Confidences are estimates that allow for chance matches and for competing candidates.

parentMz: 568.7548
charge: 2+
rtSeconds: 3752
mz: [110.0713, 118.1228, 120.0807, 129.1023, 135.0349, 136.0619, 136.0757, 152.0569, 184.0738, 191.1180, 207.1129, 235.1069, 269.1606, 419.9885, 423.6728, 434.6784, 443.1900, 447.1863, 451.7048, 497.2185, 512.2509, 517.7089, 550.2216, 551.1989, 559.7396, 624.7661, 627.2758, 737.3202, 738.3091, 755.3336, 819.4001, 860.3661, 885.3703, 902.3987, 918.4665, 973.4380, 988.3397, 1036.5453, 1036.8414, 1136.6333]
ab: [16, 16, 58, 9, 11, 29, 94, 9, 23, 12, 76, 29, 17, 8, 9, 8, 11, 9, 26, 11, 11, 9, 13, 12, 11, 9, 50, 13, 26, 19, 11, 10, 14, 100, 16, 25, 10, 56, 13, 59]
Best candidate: YAFQDENHL (confidence 0.99)
Mass error: +1.4 ppm
Cleavages seen: 6 of 8
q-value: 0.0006
From protein: Serine/threonine-protein kinase MRCK beta (CDC42BPB, Q9Y5S2)
Organism: Homo sapiens
Order not shown by the fragments: E6-N7, H8-L9
Fragment matches: 269.1606 (y2) | 512.2509 (y4) | 627.2758 (y5) | 755.3336 (y6) | 902.3987 (y7) | 451.7048 (y7^2) | 973.4380 (y8) | 235.1069 (b2) | 737.3202 (y6-H2O) | 738.3091 (y6-NH3) | 885.3703 (y7-NH3) | 443.1900 (y7-NH3^2) | 207.1129 (a2) | 110.0713 (imm. H) | 120.0807 (imm. F) | 136.0757 (imm. Y)

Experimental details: The biological material was derived from Homo sapiens. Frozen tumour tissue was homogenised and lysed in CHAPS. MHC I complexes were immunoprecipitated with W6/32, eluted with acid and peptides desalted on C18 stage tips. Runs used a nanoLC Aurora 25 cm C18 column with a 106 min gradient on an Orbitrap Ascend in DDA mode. Conditions of this sample: material: primary tumor tissue (rectum); clinical group: rectum adenocarcinoma; extract: HLA class I peptides (W6/32 immunoprecipitation). Measurement was carried out with no protease digestion. The peptides were measured on Orbitrap Ascend.